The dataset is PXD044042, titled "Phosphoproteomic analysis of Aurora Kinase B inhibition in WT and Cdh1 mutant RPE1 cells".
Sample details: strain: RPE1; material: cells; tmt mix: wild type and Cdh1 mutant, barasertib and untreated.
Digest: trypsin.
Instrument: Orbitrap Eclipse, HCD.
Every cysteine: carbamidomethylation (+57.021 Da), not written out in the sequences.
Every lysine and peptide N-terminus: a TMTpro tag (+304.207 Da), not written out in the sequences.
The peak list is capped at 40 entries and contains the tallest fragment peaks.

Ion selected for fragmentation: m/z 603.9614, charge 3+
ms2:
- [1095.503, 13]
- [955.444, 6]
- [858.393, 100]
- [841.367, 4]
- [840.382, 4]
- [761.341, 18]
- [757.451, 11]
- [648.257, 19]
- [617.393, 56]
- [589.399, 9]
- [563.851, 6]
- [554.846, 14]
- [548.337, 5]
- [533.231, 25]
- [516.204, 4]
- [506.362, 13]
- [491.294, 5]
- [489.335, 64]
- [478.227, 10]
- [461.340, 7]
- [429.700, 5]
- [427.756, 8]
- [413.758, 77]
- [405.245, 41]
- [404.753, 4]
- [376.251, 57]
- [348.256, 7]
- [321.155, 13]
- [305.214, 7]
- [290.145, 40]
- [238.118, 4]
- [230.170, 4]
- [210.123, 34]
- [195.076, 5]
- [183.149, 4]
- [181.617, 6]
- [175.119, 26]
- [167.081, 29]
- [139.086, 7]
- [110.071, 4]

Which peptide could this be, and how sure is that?
* ALQAS[+79.9663]PPLDQDDR: confident, 99%

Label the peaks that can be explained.
| m/z | ion |
|---|---|
| 175.119 | y1+ |
| 290.145 | y2+ |
| 305.214 | intact tag |
| 348.256 | a1+ |
| 376.251 | b1+ |
| 429.700 | y7++ |
| 461.340 | a2+ |
| 478.227 | y8++ |
| 489.335 | b2+ |
| 516.204 | y4-NH3+ |
| 533.231 | y4+ |
| 589.399 | a3+ |
| 617.393 | b3+ |
| 648.257 | y5+ |
| 757.451 | b5-H3PO4+ |
| 761.341 | y6+ |
| 840.382 | y7-H2O+ |
| 841.367 | y7-NH3+ |
| 858.393 | y7+ |
| 955.444 | y8+ |
| 1095.503 | y10-H3PO4+ |